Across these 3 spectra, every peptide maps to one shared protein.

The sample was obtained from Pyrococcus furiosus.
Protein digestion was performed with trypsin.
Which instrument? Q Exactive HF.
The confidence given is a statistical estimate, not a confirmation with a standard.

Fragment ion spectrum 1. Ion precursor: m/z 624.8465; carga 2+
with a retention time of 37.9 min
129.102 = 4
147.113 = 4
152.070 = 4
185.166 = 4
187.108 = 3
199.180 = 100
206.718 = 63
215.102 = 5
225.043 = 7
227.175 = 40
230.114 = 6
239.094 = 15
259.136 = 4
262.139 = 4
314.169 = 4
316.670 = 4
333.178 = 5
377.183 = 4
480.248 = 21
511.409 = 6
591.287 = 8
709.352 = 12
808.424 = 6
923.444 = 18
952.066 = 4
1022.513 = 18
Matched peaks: 129.102 [y1-H2O]; 147.113 [y1]; 187.108 [VD-CO internal]; 199.180 [a2]; 215.102 [VD internal]; 227.175 [b2]; 230.114 [TQ internal]; 262.139 [y2]; 314.169 [VDV internal]; 333.178 [y3]; 377.183 [TQF internal]; 480.248 [y4]; 591.287 [y5-NH3]; 709.352 [y6]; 808.424 [y7]; 923.444 [y8]; 1022.513 [y9]
Possible identities:
1. IIVDVTQFADK (99%)

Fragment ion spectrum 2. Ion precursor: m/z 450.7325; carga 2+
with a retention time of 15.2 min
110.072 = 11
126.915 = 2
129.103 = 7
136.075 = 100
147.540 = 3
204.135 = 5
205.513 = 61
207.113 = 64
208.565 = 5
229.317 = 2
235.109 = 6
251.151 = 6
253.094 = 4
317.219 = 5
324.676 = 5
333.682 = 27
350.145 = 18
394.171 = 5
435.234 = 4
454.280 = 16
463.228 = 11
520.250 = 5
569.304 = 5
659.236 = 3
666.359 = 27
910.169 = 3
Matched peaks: 110.072 [immonium H]; 129.103 [y1-H2O]; 136.075 [immonium Y]; 204.135 [y2]; 207.113 [a2]; 235.109 [b2]; 251.151 [HL internal]; 253.094 [DH internal]; 317.219 [y3]; 324.676 [y6-H2O++]; 333.682 [y6++]; 350.145 [PDH internal]; 454.280 [y4]; 463.228 [PDHL internal]; 520.250 [PDHLG internal]; 569.304 [y5]; 666.359 [y6]
Possible identities:
1. YAPDHLGK (99%)

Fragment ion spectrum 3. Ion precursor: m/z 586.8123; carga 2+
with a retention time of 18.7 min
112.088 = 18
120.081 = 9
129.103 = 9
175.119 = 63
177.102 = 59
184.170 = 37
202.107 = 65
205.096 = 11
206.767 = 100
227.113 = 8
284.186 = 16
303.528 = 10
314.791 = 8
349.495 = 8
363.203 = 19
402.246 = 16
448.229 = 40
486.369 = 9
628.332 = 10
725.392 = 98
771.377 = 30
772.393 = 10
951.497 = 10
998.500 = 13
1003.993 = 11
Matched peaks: 112.088 [immonium R-NH3]; 120.081 [immonium F]; 175.119 [y1]; 177.102 [a2]; 205.096 [b2]; 363.203 [y6++]; 402.246 [y3]; 448.229 [b4]; 725.392 [y6]; 771.377 [b7]; 951.497 [y8-NH3]; 998.500 [b9]
Possible identities:
1. GFSRPPEVQR (99%)

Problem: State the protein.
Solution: Large ribosomal subunit protein uL15 (rpl15, Q8U018).

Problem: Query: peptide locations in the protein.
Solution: YAPDHLGK (53-60), GFSRPPEVQR (62-71), IIVDVTQFADK (101-111).

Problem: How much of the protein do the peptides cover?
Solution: Covered: 29 of 147 residues = 20%.